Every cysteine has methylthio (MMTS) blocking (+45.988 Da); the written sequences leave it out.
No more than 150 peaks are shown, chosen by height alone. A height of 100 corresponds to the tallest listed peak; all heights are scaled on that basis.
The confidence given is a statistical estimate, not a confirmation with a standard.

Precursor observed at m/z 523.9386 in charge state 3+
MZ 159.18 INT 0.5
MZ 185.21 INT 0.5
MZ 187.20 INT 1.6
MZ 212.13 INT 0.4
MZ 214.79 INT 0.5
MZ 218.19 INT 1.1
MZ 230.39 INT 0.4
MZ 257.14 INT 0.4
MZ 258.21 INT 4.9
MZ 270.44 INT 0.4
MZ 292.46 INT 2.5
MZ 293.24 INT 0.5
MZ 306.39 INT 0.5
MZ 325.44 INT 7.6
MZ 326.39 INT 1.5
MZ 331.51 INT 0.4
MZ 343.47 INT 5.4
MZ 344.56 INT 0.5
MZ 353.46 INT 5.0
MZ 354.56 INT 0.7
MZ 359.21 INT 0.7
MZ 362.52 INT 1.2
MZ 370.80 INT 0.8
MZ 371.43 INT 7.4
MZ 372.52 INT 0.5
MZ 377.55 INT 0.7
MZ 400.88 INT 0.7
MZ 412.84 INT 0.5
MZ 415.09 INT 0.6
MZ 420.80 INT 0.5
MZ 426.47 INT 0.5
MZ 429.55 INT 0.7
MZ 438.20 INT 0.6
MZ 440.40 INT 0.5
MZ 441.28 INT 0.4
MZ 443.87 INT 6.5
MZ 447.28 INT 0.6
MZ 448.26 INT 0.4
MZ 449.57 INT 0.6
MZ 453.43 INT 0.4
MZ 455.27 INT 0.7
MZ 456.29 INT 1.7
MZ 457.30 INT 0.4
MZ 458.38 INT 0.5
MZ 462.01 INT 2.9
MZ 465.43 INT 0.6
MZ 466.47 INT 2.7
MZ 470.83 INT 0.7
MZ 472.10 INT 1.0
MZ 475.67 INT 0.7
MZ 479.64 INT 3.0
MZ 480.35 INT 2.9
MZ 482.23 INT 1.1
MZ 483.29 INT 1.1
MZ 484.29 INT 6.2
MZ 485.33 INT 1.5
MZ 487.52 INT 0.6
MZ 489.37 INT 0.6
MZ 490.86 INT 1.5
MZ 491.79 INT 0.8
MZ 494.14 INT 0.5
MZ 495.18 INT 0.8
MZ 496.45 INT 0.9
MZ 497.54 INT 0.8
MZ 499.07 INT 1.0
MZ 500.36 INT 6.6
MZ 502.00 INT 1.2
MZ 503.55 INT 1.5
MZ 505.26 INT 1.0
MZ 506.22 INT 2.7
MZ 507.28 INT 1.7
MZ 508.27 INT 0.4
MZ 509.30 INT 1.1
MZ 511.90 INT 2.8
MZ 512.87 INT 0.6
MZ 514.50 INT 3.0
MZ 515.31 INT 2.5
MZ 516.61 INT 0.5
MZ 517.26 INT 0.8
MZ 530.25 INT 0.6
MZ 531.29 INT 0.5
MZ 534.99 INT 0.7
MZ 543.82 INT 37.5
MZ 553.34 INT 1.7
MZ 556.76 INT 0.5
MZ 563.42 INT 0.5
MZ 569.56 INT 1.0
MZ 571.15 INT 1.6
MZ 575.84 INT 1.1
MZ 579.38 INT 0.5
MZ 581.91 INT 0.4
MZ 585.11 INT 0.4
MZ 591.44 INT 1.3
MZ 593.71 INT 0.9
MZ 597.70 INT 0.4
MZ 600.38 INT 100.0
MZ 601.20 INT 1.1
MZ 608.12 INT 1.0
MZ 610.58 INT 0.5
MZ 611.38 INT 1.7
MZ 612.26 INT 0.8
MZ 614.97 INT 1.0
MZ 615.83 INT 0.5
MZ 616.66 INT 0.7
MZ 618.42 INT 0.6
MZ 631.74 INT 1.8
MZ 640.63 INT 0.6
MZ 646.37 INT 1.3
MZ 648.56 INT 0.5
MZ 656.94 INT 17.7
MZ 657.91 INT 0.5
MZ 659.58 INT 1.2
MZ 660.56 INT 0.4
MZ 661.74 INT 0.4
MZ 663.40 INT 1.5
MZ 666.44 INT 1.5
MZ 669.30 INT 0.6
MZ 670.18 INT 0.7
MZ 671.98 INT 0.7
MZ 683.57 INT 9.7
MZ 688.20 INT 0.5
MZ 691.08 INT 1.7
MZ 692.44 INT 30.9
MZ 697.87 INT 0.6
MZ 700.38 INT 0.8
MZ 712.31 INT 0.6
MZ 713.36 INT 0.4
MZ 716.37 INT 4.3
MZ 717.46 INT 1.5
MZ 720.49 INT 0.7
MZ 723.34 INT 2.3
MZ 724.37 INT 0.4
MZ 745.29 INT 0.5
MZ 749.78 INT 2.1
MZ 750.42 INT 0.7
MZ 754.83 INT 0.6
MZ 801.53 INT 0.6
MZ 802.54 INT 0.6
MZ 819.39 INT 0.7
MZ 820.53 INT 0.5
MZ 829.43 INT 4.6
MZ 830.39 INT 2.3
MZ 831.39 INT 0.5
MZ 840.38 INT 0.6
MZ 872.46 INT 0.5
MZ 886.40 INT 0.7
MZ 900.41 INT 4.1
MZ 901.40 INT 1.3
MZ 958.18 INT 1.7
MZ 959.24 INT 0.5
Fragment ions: 600.38 [y10++] | 543.82 [y9++] | 692.44 [y12++] | 656.94 [y11++] | 683.57 [y12-H2O++] | 371.43 [b4+] | 443.87 [y7++] | 484.29 [b5+] | 258.21 [b3+] | 829.43 [b8-H2O+] | 480.35 [y4-NH3+] | 466.47 [b5-H2O+] | 830.39 [b8-H2O+ isotope] | 723.34 [y6+] | 485.33 [b5+ isotope] | 372.52 [b4+ isotope] | 724.37 [y6+ isotope]
First choice: ADAIISIYPEGHQR - very strong, 99%
Mods: none
Molecular formula: C69H108N20O22
Matched intensity: 62%
Source protein: Thioredoxin-like protein (tlp, A0A2H4GDD2)
Taxon: Bemisia tabaci

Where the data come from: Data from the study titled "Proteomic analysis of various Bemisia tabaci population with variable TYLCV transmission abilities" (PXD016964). Sample origin: Bemisia tabaci. Sample details: material: whole adult insects; medium: cotton seedlings. Digest: trypsin. Run on LTQ Orbitrap Velos. Fragments were measured at unit resolution, so match them within 0.5 m/z.